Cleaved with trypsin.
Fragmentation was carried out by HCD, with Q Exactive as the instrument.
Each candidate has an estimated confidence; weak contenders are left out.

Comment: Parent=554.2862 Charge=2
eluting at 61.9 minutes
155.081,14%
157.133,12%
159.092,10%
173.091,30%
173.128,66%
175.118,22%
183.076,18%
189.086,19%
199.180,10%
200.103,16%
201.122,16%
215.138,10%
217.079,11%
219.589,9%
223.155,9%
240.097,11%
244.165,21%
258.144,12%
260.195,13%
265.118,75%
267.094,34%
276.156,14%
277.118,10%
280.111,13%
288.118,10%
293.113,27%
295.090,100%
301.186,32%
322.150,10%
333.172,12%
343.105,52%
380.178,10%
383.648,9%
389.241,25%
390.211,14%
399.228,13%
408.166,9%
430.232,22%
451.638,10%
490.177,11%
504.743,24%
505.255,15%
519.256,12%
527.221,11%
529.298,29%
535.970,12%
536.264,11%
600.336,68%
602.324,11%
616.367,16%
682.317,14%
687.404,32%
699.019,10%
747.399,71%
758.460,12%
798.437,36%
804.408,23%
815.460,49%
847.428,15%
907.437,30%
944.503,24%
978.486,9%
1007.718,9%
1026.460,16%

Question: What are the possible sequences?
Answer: YEQANLLEK
Est. probability: 0.99

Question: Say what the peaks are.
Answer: y2 at 276.156 | y3 at 389.241 | y5 at 616.367 | y6 at 687.404 | y7 at 815.460 | y8 at 944.503 | b2 at 293.113 | y2-H2O at 258.144 | y7-NH3 at 798.437 | y7-H2O²⁺ at 399.228 | a2 at 265.118

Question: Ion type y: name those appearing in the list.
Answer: y2, y3, y5, y6, y7 and y8.

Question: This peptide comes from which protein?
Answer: NADH-quinone oxidoreductase subunit F (nuoF, O66841), residues 358 to 366.

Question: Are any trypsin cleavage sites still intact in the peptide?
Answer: No missed cleavages.